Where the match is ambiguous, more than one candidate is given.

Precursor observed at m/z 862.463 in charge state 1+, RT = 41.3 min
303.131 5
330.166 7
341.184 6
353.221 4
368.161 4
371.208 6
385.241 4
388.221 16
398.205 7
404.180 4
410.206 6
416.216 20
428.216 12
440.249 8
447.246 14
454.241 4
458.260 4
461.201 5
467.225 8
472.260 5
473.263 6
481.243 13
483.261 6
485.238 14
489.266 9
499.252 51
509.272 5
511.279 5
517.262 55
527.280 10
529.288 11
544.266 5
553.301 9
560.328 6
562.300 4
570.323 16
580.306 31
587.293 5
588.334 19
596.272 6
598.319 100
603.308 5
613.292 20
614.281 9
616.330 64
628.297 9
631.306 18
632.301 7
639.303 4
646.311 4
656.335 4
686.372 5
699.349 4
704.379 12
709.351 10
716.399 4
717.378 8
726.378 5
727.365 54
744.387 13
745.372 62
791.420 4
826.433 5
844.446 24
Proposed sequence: ASSGLTVEV, probability 0.99
Calculated monoisotopic mass: 861.4444 Da
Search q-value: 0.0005
Neutral mass: 861.456 Da
Assignments:
303.131 5 b4
330.166 7 int(TVE)
341.184 6 n/a
353.221 4 n/a
368.161 4 n/a
371.208 6 n/a
385.241 4 n/a
388.221 16 a5
398.205 7 b5-H2O
404.180 4 n/a
410.206 6 n/a
416.216 20 b5
428.216 12 n/a
440.249 8 n/a
447.246 14 y4
454.241 4 n/a
458.260 4 n/a
461.201 5 n/a
467.225 8 n/a
472.260 5 n/a
473.263 6 n/a
481.243 13 n/a
483.261 6 n/a
485.238 14 n/a
489.266 9 a6
499.252 51 b6-H2O
509.272 5 n/a
511.279 5 n/a
517.262 55 b6
527.280 10 n/a
529.288 11 n/a
544.266 5 n/a
553.301 9 n/a
560.328 6 y5
562.300 4 n/a
570.323 16 n/a
580.306 31 n/a
587.293 5 n/a
588.334 19 a7
596.272 6 n/a
598.319 100 b7-H2O
603.308 5 n/a
613.292 20 n/a
614.281 9 n/a
616.330 64 b7
628.297 9 n/a
631.306 18 n/a
632.301 7 n/a
639.303 4 n/a
646.311 4 n/a
656.335 4 n/a
686.372 5 y7-H2O
699.349 4 n/a
704.379 12 y7
709.351 10 n/a
716.399 4 n/a
717.378 8 a8
726.378 5 n/a
727.365 54 b8-H2O
744.387 13 n/a
745.372 62 b8
791.420 4 y8
826.433 5 n/a
844.446 24 prec-H2O

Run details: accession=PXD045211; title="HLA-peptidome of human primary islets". Sample: Homo sapiens. Sample conditions: material: pancreatic islets; clinical group: non-diabetic donor; treatment: none (untreated); extract: HLA class I-bound peptides (W6/32 immunoprecipitation). No protease digestion was performed before the peptides were measured. Spectrometer: timsTOF SCP.